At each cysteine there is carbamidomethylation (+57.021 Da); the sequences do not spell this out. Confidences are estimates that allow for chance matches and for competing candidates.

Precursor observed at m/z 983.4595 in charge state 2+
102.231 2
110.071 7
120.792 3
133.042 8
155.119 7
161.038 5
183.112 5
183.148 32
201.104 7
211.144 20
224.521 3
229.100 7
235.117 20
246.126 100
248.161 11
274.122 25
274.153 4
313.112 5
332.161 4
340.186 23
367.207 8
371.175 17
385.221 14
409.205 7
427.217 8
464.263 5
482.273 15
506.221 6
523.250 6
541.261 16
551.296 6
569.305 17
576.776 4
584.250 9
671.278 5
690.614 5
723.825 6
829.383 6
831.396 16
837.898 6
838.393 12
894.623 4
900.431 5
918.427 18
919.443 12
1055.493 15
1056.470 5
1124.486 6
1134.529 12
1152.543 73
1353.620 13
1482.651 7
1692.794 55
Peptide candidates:
1) CLPIESNPHSFDSPHTK (confidence 0.60)
2) CLPLESNPHSFDSPHTK (confidence 0.40)
Precursor neutral mass: 1964.904 Da
Fragment assignments (top candidate): 110.071 Imm-H, 133.042 a1, 183.148 internal LP-CO, 211.144 internal LP, 235.117 internal PH, 246.126 a2, 248.161 y2, 274.122 b2, 340.186 internal PIE, 367.207 y3-H2O, 371.175 b3, 385.221 y3, 427.217 internal PIES, 464.263 y4-H2O, 482.273 y4, 541.261 internal PIESN, 551.296 y5-H2O, 569.305 y5, 576.776 y10(2+), 584.250 internal PHSFD, 671.278 internal PHSFDS, 831.396 y7, 837.898 y15-H2O(2+), 838.393 y15-NH3(2+), 900.431 y8-H2O, 918.427 y8, 1055.493 y9, 1134.529 y10-H2O, 1152.543 y10, 1353.620 y12, 1482.651 y13, 1692.794 y15

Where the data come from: Experimental condition: material: cells. Digestion: trypsin. Data acquired on Orbitrap Fusion Lumos.